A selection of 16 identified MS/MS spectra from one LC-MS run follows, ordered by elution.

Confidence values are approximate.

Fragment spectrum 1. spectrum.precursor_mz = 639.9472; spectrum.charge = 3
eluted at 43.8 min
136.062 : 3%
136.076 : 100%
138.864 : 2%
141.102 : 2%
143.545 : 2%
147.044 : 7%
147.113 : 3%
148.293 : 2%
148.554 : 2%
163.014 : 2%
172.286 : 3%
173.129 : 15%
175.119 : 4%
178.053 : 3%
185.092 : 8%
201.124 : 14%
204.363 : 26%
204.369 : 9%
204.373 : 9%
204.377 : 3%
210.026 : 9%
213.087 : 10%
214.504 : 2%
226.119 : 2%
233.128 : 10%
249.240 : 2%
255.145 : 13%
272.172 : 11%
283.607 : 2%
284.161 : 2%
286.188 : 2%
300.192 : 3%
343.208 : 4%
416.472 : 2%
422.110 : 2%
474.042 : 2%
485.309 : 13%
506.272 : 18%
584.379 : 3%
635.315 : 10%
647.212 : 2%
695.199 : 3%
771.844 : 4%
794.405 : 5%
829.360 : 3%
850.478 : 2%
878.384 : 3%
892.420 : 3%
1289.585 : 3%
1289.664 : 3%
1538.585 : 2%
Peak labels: {"136.076": "Y immonium", "175.119": "y1", "185.092": "int(PD-CO)", "213.087": "int(PD)", "233.128": "a2", "255.145": "y2-NH3", "272.172": "y2", "343.208": "y3", "506.272": "y4", "635.315": "y5", "771.844": "y12 2+", "829.360": "y13 2+", "892.420": "y7"}
Best match: YPDSDRYEQEEYAPR - 99%
Matched intensity: 53%
Observed mass: 1916.820 Da
Residues whose order the peaks leave open: Y1-P2, S4-E8, Q9-E10

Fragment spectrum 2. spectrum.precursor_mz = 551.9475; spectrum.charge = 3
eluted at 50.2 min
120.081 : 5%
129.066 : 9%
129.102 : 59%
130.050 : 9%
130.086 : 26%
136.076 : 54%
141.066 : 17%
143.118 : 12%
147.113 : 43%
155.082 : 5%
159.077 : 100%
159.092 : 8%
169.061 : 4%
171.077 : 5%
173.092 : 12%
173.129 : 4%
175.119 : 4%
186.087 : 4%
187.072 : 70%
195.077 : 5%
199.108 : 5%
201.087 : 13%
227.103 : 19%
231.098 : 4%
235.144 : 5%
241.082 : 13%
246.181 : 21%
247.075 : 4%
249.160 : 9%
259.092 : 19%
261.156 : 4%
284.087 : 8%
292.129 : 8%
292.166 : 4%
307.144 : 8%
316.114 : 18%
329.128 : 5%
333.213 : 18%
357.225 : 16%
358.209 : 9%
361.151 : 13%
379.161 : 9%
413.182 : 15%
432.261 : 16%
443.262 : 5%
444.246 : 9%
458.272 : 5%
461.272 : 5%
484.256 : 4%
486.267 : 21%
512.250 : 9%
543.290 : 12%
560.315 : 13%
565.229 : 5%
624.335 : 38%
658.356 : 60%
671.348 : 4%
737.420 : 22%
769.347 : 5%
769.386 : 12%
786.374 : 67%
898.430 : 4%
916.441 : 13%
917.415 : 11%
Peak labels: {"129.102": "y1-H2O", "130.086": "y1-NH3", "136.076": "Y immonium", "147.113": "y1", "246.181": "y2", "333.213": "y3", "357.225": "b3", "361.151": "int(YQS-H2O)", "379.161": "int(YQS)", "443.262": "y4-H2O", "444.246": "y4-NH3", "458.272": "a4", "461.272": "y4", "486.267": "b4", "543.290": "b5", "624.335": "y5", "671.348": "b6", "737.420": "y6", "769.347": "b7-NH3", "786.374": "b7", "917.415": "b8"}
Best match: RTVEGQDMLYQSVK - 99%
Matched intensity: 44%
Observed mass: 1652.821 Da
Residues whose order the peaks leave open: R1-V3

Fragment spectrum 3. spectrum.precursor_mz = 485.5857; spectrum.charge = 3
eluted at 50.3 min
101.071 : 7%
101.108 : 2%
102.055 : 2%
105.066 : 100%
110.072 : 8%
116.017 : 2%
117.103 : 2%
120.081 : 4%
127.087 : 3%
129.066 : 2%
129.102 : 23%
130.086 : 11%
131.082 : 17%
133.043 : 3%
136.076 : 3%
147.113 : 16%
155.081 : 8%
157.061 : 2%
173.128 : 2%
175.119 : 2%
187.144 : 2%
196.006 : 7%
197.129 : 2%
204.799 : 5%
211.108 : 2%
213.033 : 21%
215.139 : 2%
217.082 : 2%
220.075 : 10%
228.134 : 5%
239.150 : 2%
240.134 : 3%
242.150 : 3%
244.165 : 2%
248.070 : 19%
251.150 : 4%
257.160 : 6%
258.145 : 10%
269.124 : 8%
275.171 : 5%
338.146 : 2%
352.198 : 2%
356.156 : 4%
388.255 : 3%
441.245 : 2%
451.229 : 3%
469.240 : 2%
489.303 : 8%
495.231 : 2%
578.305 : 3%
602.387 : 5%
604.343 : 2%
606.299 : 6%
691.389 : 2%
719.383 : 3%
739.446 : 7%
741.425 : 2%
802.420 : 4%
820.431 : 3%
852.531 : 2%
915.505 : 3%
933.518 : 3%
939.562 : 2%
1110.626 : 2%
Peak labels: {"101.071": "Q immonium", "101.108": "K immonium", "110.072": "H immonium", "129.102": "y1-H2O", "130.086": "y1-NH3", "133.043": "C(cam) immonium", "147.113": "y1", "220.075": "a2", "248.070": "b2", "257.160": "y2-H2O", "258.145": "y2-NH3", "269.124": "int(PGN)", "275.171": "y2", "352.198": "int(HLT)", "356.156": "int(PGNS)", "388.255": "y3", "469.240": "int(PGNSL)", "489.303": "y4", "602.387": "y5", "604.343": "y11 2+", "606.299": "int(PGNSLH)", "739.446": "y6", "852.531": "y7", "939.562": "y8", "1110.626": "y10"}
Best match: SC(+57.02)PGNSLHLTLQK - 99%
Matched intensity: 41%
Observed mass: 1453.735 Da
Residues whose order the peaks leave open: S1-C2, G4-N5

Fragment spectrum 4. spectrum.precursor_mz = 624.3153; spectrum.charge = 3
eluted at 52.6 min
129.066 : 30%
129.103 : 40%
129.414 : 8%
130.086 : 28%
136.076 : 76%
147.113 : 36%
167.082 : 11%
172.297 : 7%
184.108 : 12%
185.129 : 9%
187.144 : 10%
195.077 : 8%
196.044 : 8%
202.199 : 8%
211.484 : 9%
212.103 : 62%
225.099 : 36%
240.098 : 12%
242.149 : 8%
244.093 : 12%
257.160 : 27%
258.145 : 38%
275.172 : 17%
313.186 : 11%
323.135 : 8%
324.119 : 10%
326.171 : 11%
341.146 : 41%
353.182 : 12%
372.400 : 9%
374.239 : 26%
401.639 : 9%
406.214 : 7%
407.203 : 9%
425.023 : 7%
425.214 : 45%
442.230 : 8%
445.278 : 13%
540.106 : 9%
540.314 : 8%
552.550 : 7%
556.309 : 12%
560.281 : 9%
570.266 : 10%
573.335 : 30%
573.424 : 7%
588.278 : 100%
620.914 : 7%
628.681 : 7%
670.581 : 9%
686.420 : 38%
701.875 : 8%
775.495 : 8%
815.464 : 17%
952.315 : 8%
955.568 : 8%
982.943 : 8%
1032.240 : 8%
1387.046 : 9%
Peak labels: {"129.103": "y1-H2O", "130.086": "y1-NH3", "136.076": "Y immonium", "147.113": "y1", "184.108": "int(PN-CO)", "212.103": "int(PN)", "225.099": "b2", "242.149": "int(LQ)", "244.093": "int(NE)", "257.160": "y2-H2O", "258.145": "y2-NH3", "275.172": "y2", "313.186": "int(LQA)", "323.135": "int(PNE-H2O)", "341.146": "int(PNE)", "374.239": "y3", "407.203": "b4-H2O", "425.214": "b4", "442.230": "int(ELQA)", "445.278": "y4", "556.309": "y5-NH3", "560.281": "a5", "570.266": "b5-H2O", "573.335": "y5", "588.278": "b5", "686.420": "y6", "815.464": "y7"}
Best match: HSSIYPNEQELQAVQK - 99%
Matched intensity: 72%
Observed mass: 1869.924 Da
Residues whose order the peaks leave open: H1-S2, S3-I4, P6-Q9

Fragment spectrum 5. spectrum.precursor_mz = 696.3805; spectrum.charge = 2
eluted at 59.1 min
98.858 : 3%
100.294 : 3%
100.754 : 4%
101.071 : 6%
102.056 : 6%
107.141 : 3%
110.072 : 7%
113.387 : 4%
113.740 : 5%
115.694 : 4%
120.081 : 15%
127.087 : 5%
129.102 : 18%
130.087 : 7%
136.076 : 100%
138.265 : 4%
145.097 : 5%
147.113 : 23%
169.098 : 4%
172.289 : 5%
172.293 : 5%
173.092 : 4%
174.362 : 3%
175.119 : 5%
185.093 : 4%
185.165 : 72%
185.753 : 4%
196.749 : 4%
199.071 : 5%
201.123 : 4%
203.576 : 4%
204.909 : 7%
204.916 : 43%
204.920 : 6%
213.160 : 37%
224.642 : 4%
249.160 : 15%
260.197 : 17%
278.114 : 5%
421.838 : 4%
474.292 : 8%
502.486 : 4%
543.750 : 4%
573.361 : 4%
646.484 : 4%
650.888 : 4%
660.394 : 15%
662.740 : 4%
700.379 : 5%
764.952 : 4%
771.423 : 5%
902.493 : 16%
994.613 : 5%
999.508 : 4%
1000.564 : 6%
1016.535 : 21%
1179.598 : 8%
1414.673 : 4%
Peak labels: {"101.071": "Q immonium", "129.102": "y1-H2O", "130.087": "y1-NH3", "136.076": "Y immonium", "147.113": "y1", "185.165": "a2", "213.160": "b2", "260.197": "y2", "278.114": "int(YN)", "474.292": "y4", "573.361": "y5", "660.394": "y6", "771.423": "y7-NH3", "902.493": "y8", "999.508": "y9-NH3", "1016.535": "y9", "1179.598": "y10"}
Best match: VLYNNQSVDVLK - 99%
Matched intensity: 61%
Observed mass: 1390.746 Da
Residues whose order the peaks leave open: V1-L2, N5-Q6, D9-V10

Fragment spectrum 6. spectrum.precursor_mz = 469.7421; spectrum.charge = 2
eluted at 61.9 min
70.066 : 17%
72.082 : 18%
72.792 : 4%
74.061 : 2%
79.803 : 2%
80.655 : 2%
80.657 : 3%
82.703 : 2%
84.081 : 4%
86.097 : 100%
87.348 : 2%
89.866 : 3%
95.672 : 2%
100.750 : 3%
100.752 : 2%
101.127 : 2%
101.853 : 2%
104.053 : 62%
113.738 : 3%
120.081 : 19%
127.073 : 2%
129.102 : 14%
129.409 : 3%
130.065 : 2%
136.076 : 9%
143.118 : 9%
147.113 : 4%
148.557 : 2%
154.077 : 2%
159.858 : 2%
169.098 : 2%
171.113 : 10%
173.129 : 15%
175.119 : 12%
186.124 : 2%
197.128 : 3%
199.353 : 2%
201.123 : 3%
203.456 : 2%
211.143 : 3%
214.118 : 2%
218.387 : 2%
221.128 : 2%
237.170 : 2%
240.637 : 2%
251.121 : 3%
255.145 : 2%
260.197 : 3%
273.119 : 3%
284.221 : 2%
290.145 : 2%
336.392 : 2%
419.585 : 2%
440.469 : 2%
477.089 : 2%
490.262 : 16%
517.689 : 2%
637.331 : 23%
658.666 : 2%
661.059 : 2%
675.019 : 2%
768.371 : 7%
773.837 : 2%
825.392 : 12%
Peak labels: {"72.082": "V immonium", "74.061": "T immonium", "86.097": "L/I immonium", "104.053": "M immonium", "120.081": "F immonium", "143.118": "a2", "171.113": "b2", "173.129": "int(TV-CO)", "175.119": "y1", "201.123": "int(TV)", "273.119": "y2-NH3", "290.145": "y2", "490.262": "y4", "637.331": "y5", "768.371": "y6", "825.392": "y7"}
Best match: LGMFTVDR - 99%
Matched intensity: 68%
Observed mass: 937.470 Da
Residues whose order the peaks leave open: T5-V6

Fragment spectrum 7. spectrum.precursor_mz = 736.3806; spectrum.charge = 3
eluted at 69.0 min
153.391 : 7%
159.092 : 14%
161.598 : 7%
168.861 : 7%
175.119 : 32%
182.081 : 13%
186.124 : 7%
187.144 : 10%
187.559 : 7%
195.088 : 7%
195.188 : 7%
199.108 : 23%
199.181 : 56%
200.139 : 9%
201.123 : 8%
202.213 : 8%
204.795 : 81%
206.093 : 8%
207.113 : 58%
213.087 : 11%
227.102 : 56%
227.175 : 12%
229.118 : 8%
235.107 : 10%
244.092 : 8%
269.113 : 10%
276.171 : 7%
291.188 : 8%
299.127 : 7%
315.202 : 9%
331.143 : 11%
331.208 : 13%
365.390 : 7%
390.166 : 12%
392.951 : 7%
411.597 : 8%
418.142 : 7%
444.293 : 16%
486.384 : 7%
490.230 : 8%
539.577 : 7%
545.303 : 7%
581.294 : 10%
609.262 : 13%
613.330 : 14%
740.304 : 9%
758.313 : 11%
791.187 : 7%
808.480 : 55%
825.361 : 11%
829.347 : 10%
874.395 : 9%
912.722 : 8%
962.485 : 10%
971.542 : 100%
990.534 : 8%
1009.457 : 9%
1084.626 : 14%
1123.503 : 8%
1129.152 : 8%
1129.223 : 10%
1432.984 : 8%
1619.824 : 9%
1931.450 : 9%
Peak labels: {"175.119": "y1", "207.113": "a2", "235.107": "b2", "331.208": "y3", "390.166": "int(PEY)", "444.293": "y4", "808.480": "y8", "971.542": "y9", "1009.457": "b9", "1084.626": "y10", "1123.503": "b10"}
Best match: SFKPEYGAENIYGGHLLGVR - 90%
Matched intensity: 34%
Observed mass: 2206.120 Da
Residues whose order the peaks leave open: S1-F2, K3-E9, G13-L16, G18-V19

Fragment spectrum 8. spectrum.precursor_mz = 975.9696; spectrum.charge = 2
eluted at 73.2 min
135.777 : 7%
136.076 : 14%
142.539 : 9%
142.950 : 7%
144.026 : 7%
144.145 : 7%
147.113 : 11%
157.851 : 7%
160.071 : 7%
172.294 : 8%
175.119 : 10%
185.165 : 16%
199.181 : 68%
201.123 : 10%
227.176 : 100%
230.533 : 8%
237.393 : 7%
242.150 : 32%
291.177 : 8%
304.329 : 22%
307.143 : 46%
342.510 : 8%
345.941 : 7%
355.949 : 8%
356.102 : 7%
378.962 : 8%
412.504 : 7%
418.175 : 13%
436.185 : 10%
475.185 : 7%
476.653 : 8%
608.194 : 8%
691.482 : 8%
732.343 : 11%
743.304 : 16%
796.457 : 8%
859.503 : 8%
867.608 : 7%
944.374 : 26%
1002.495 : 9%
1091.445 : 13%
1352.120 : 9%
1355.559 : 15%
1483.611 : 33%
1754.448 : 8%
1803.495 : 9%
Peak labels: {"136.076": "Y immonium", "147.113": "y1", "199.181": "a2", "227.176": "b2", "242.150": "int(IQ)", "307.143": "y2", "418.175": "y3-H2O", "436.185": "y3", "743.304": "y6", "944.374": "y8", "1091.445": "y9", "1355.559": "y11", "1483.611": "y13"}
Best match: LLIQGATYFNSGSYEC(+57.02)K - 99%
Matched intensity: 58%
Observed mass: 1949.925 Da
Residues whose order the peaks leave open: I3-Q4, G5-A6, T7-Y8, N10-S11, G12-Y14

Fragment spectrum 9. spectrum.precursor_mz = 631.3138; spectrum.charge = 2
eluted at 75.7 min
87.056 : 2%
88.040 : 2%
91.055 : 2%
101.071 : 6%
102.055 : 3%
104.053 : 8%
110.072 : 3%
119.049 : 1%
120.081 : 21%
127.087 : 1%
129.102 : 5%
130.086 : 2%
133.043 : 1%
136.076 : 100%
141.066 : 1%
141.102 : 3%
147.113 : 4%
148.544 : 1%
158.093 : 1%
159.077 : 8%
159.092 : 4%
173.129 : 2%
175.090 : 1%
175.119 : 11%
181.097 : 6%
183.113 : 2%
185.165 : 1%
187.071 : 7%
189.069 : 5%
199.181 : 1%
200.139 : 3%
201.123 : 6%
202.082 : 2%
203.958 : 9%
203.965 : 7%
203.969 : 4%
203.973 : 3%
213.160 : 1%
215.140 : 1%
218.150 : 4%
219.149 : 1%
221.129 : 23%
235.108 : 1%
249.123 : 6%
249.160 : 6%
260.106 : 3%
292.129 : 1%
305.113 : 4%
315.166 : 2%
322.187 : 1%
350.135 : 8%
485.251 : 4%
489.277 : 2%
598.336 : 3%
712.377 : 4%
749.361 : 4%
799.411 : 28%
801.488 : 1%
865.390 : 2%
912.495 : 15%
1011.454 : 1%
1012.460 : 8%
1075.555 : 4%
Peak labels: {"87.056": "N immonium", "88.040": "a1", "120.081": "F immonium", "136.076": "Y immonium", "158.093": "y1-NH3", "159.077": "a2", "173.129": "int(LS-CO)", "175.119": "y1", "183.113": "int(LS-H2O)", "187.071": "b2", "201.123": "int(LS)", "202.082": "int(SN)", "235.108": "int(AY)", "315.166": "int(LSN)", "322.187": "y2", "350.135": "b3", "485.251": "y3", "598.336": "y4", "712.377": "y5", "799.411": "y6", "912.495": "y7", "1075.555": "y8"}
Best match: DAYLSNIYFR - 99%
Matched intensity: 60%
Observed mass: 1260.613 Da
Residues whose order the peaks leave open: D1-A2

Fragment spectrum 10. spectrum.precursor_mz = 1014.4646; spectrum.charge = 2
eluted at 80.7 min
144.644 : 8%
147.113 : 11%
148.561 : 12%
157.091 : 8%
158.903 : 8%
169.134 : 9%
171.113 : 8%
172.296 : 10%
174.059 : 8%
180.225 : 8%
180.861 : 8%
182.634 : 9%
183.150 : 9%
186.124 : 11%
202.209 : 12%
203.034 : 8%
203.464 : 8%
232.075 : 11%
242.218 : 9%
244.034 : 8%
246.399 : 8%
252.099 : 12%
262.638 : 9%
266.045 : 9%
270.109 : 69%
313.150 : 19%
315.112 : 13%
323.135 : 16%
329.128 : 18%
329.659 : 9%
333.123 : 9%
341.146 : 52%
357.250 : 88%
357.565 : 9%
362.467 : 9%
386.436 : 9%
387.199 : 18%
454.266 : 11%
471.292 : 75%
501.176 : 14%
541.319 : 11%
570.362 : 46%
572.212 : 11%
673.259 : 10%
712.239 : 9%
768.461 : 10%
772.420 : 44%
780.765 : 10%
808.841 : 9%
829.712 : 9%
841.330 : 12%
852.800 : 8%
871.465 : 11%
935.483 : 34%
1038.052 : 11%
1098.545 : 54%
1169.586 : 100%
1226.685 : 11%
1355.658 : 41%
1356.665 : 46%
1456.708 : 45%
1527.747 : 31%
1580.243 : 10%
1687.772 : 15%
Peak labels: {"147.113": "y1", "232.075": "int(AC(+57.02))", "252.099": "b3-H2O", "270.109": "b3", "313.150": "a4", "315.112": "int(C(+57.02)AT-H2O)", "323.135": "b4-H2O", "329.128": "int(PAC(+57.02))", "333.123": "int(C(+57.02)AT)", "341.146": "b4", "357.250": "y3", "454.266": "y4-NH3", "471.292": "y4", "501.176": "b5", "570.362": "y5", "572.212": "b6", "673.259": "b7", "772.420": "y7", "841.330": "b8-H2O", "935.483": "y8", "1098.545": "y9", "1169.586": "y10", "1355.658": "y11", "1356.665": "y11 13C", "1456.708": "y12", "1527.747": "y13", "1687.772": "y14"}
Best match: DGPAC(+57.02)ATWAYYSDVNPIK - 99%
Matched intensity: 72%
Observed mass: 2026.915 Da
Residues whose order the peaks leave open: D1-P3, S12-D13, P16-I17

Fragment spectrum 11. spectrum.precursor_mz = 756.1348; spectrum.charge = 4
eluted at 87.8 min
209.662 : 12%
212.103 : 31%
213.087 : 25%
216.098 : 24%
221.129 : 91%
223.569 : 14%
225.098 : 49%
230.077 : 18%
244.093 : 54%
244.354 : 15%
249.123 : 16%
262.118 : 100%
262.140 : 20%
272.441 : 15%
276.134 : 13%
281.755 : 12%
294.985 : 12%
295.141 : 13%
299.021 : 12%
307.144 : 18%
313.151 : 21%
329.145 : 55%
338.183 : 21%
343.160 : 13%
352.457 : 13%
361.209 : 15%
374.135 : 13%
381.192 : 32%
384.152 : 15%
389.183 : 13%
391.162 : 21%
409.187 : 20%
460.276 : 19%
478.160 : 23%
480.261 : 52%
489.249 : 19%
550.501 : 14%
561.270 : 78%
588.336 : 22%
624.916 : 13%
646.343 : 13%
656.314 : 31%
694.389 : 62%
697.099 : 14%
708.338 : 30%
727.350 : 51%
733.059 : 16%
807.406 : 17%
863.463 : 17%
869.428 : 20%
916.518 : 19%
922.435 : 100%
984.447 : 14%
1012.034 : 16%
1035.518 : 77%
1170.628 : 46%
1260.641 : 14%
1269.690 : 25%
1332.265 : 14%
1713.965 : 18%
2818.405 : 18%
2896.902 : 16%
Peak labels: {"262.118": "b3", "262.140": "y2", "361.209": "y3", "381.192": "a4", "409.187": "b4", "460.276": "y4", "694.389": "y6", "1012.034": "y18 2+", "1170.628": "y10", "1269.690": "y11"}
Best match: GFGFVTFQDPNTINDVVSFNKPHVVDK - 90%
Matched intensity: 21%
Observed mass: 3020.510 Da
Residues whose order the peaks leave open: G1-G3, V5-D9, P10-V16, S18-K21, P22-H23, D26-K27

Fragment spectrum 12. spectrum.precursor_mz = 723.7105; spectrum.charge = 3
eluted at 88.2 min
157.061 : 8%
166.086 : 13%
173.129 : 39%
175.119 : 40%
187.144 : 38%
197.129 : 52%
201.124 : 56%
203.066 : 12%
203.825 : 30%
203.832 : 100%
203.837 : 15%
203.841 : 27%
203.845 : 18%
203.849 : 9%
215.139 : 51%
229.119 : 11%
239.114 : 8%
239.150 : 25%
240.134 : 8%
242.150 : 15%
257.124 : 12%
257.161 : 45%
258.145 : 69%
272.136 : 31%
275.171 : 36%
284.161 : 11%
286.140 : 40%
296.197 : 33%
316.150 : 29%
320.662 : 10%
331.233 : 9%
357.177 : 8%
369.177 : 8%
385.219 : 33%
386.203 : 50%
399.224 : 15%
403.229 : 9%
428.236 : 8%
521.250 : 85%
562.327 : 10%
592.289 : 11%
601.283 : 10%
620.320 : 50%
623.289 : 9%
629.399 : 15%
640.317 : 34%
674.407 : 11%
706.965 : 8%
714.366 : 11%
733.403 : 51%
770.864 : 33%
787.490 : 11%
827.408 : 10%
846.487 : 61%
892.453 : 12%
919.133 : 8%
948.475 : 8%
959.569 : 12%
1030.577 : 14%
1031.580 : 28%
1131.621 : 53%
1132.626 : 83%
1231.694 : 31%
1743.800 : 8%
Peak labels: {"257.161": "y2-H2O", "258.145": "y2-NH3", "272.136": "b2", "275.171": "y2", "320.662": "b5 2+", "385.219": "y3-H2O", "386.203": "y3-NH3", "403.229": "y3", "428.236": "b3", "592.289": "b10 2+", "623.289": "b5-NH3", "629.399": "y5", "640.317": "b5", "770.864": "b13 2+", "827.408": "b14 2+"}
Best match: RDRPDISIDDLEDLLQQK - 90%
Matched intensity: 24%
Observed mass: 2168.110 Da
Residues whose order the peaks leave open: R1-D2, P4-D5, I6-D10, L11-D13, Q17-K18
Likely interfering peptide: SDIGDILLVGGMTR [z=2] - y1 175.119, b2 203.066, b3 316.150, y5 521.250, b6 601.283, y6 620.320, b7 714.366, y7 733.403, y8 846.487, y9 959.569, y11 1131.621

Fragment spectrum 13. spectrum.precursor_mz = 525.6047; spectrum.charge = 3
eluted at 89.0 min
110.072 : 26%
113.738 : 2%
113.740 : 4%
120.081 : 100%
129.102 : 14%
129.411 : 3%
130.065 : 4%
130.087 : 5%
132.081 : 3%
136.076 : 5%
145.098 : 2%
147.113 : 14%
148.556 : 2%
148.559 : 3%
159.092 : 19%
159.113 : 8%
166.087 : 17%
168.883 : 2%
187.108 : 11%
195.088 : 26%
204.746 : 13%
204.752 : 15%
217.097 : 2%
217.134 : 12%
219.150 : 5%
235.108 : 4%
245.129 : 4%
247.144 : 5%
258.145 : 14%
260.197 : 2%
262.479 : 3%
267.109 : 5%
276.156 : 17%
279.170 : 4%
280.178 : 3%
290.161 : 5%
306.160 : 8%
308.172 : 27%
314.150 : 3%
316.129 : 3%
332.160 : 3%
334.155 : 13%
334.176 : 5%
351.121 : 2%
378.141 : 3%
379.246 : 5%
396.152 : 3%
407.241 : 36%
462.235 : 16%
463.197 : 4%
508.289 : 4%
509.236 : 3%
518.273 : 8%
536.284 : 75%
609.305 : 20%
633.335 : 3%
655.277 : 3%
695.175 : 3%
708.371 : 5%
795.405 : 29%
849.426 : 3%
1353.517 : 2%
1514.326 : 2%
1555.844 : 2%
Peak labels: {"110.072": "H immonium", "120.081": "F immonium", "129.102": "y1-H2O", "130.087": "y1-NH3", "147.113": "y1", "159.092": "W immonium", "159.113": "int(SV-CO)", "187.108": "int(SV)", "195.088": "b2", "217.097": "int(FS-H2O)", "217.134": "int(PF-CO)", "219.150": "int(VF-CO)", "235.108": "int(FS)", "245.129": "int(PF)", "247.144": "int(VF)", "258.145": "y2-H2O", "276.156": "y2", "280.178": "a3", "290.161": "b3-H2O", "306.160": "int(FW-CO)", "308.172": "b3", "314.150": "int(PFS-H2O)", "316.129": "int(WE)", "332.160": "int(PFS)", "334.155": "int(FW)", "334.176": "int(FSV)", "379.246": "a4", "407.241": "b4", "462.235": "y3", "463.197": "int(FWE)", "508.289": "a5", "518.273": "b5-H2O", "536.284": "b5", "609.305": "y4", "633.335": "b6", "708.371": "y5", "795.405": "y6", "849.426": "b8-H2O"}
Best match: HGLVEPFSVFWEK - 99%
Matched intensity: 83%
Observed mass: 1573.792 Da
Residues whose order the peaks leave open: H1-G2

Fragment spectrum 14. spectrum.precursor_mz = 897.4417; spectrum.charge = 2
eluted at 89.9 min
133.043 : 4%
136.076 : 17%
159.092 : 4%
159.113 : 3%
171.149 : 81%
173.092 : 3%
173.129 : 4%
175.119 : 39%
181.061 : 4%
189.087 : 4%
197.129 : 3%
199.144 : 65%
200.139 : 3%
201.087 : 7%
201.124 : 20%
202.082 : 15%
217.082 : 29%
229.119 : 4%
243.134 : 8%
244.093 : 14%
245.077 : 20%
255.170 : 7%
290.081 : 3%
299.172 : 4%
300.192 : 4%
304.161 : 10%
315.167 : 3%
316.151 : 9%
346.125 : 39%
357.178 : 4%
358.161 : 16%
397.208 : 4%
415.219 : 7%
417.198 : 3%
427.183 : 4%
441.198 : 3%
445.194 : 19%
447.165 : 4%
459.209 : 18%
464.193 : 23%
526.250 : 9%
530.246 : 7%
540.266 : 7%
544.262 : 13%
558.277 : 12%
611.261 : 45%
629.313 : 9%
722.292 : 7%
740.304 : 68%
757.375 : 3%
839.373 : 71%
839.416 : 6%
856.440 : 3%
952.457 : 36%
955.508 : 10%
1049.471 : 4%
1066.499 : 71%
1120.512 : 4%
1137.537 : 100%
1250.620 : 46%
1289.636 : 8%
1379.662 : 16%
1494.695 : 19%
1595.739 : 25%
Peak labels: {"133.043": "C(cam) immonium", "171.149": "a2", "173.129": "int(VT-CO)", "175.119": "y1", "189.087": "int(TD-CO)", "199.144": "b2", "201.124": "int(VT)", "217.082": "int(TD)", "229.119": "int(VE)", "243.134": "int(EL)", "245.077": "int(DE)", "290.081": "int(C(+57.02)E)", "299.172": "int(LAN)", "300.192": "b3", "304.161": "y2", "316.151": "int(VTD)", "346.125": "int(TDE)", "358.161": "int(DEL)", "397.208": "b4-H2O", "415.219": "b4", "445.194": "int(VTDE)", "447.165": "y3-NH3", "459.209": "int(TDEL)", "464.193": "y3", "526.250": "b5-H2O", "544.262": "b5", "611.261": "y4", "722.292": "y5-H2O", "740.304": "y5", "839.373": "y6", "952.457": "y7", "955.508": "b9", "1049.471": "y8-NH3", "1066.499": "y8", "1120.512": "y9-NH3", "1137.537": "y9", "1250.620": "y10", "1379.662": "y11", "1494.695": "y12", "1595.739": "y13"}
Best match: VVTDELANLVEFC(+57.02)ER - 99%
Matched intensity: 86%
Observed mass: 1792.869 Da
Residues whose order the peaks leave open: none

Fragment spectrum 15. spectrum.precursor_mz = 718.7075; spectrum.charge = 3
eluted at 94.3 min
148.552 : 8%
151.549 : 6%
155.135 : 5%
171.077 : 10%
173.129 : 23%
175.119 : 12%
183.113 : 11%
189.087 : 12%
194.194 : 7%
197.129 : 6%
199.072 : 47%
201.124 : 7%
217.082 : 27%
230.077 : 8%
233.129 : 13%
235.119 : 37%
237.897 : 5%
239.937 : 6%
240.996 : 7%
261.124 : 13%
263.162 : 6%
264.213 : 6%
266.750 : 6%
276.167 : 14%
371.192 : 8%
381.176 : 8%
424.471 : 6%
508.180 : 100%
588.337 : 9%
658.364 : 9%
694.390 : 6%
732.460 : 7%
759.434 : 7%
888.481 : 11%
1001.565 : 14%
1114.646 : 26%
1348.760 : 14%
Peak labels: {"175.119": "y1", "189.087": "a2", "199.072": "b2-H2O", "217.082": "b2", "276.167": "y2", "371.192": "int(LQE)", "759.434": "y6", "888.481": "y7", "1001.565": "y8", "1114.646": "y9", "1348.760": "y11"}
Best match: ESLSEPYPHLLELLQETR - 90%
Matched intensity: 36%
Observed mass: 2153.101 Da
Residues whose order the peaks leave open: E1-S2, L3-Y7, P8-H9, L13-E16

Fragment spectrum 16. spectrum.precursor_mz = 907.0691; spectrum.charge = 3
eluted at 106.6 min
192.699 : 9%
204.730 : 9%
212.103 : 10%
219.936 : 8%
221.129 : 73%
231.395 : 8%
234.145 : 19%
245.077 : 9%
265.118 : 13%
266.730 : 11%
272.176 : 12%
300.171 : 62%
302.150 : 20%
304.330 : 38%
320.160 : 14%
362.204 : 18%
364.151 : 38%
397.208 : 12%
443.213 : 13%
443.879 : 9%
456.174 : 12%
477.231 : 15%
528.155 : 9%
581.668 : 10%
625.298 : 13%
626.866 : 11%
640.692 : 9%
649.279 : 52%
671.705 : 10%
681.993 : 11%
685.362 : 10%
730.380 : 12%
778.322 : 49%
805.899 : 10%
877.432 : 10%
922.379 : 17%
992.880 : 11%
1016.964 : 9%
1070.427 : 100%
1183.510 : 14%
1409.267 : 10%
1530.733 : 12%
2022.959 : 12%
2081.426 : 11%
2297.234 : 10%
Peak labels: {"234.145": "y2", "302.150": "b3-H2O", "320.160": "b3", "362.204": "y3", "477.231": "y4", "649.279": "y6", "730.380": "b7-H2O", "778.322": "y7", "877.432": "b8", "1070.427": "y9", "1183.510": "y10"}
Best match: ATFVSELEQTEDWLYEEGDDQSK - 90%
Matched intensity: 38%
Observed mass: 2718.185 Da
Residues whose order the peaks leave open: A1-F3, V4-E8, Q9-W13, Y15-E16, G18-D19, S22-K23

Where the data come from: Digestion: trypsin. The measurements were made on Q Exactive.